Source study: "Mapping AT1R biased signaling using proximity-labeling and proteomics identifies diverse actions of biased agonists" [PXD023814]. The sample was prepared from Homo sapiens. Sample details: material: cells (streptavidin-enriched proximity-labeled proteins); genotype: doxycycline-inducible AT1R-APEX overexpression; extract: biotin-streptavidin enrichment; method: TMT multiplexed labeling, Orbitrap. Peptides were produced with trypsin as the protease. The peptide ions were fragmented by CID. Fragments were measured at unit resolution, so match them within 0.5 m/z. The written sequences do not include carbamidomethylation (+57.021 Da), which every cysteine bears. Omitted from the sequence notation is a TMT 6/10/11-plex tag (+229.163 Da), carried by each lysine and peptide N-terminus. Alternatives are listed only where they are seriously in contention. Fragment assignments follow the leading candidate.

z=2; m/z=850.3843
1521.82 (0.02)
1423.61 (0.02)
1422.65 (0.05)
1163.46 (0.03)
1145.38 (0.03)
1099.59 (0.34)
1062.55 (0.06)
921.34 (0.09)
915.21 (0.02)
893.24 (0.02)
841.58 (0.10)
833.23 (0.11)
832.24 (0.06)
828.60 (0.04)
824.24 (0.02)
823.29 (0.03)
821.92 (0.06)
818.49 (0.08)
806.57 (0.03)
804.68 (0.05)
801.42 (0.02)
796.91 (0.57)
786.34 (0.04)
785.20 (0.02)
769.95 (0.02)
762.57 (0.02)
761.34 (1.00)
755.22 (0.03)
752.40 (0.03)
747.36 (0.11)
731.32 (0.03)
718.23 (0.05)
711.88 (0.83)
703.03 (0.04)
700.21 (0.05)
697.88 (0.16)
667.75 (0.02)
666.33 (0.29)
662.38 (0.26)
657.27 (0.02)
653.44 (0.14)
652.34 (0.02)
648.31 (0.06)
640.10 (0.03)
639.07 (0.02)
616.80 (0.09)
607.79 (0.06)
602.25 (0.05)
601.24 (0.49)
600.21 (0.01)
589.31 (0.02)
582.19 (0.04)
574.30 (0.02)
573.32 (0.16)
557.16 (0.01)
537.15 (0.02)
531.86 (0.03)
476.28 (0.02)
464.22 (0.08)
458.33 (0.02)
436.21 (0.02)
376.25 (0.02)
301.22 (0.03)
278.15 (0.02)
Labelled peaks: 761.34 [b11(2+)], 711.88 [b10(2+)], 601.24 [b3], 1099.59 [y9], 662.38 [b9(2+)], 573.32 [a3], 653.44 [b9-18(2+)], 841.58 [prec-18(2+)], 464.22 [b2], 1062.55 [b7], 602.25 [b3 isotope], 1422.65 [b10], 700.21 [y11(2+)], 1145.38 [b8-18], 1163.46 [b8], 301.22 [b1], 755.22 [b5], 531.86 [b7(2+)], 1521.82 [b11], 1423.61 [b10 isotope], 537.15 [y4], 278.15 [y2]
What it could be: {"AYHPGCFTCVVC": "99%"}
Calculated mass: 1698.7519 Da
Error: +1.2 ppm
Intensity explained: 61%
Bond coverage: 9 of 11
Protein: Thyroid receptor-interacting protein 6 (TRIP6, Q15654)
Location: 357-368
Species: Homo sapiens